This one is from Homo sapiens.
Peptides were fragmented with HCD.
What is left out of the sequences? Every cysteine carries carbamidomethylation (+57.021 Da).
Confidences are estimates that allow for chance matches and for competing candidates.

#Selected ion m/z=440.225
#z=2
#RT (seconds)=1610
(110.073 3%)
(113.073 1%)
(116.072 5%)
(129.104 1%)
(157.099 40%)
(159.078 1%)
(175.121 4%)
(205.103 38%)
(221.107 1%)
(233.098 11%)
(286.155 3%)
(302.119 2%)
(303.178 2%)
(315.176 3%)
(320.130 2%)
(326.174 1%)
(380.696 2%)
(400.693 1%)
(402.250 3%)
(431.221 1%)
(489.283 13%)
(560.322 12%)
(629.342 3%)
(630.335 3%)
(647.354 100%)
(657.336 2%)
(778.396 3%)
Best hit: TMSASVQR (confident, 99%)
Modifications: none; Theoretical neutral mass: 878.4280 Da; Backbone bonds with an ion: 7 of 7; Protein match: Autoimmune regulator (AIRE, O43918); Protein positions: 183-190; Taxon: Homo sapiens; Measured neutral mass: 878.435 Da
Fragment annotation: 159.078: int(SA), 175.121: y_1, 205.103: a_2, 233.098: b_2, 286.155: y_2-NH3, 302.119: b_3-H2O, 303.178: y_2, 315.176: y_6-H2O 2+, 320.130: b_3, 380.696: y_7-H2O 2+, 402.250: y_3, 431.221: p-H2O 2+, 489.283: y_4, 560.322: y_5, 629.342: y_6-H2O, 647.354: y_6, 778.396: y_7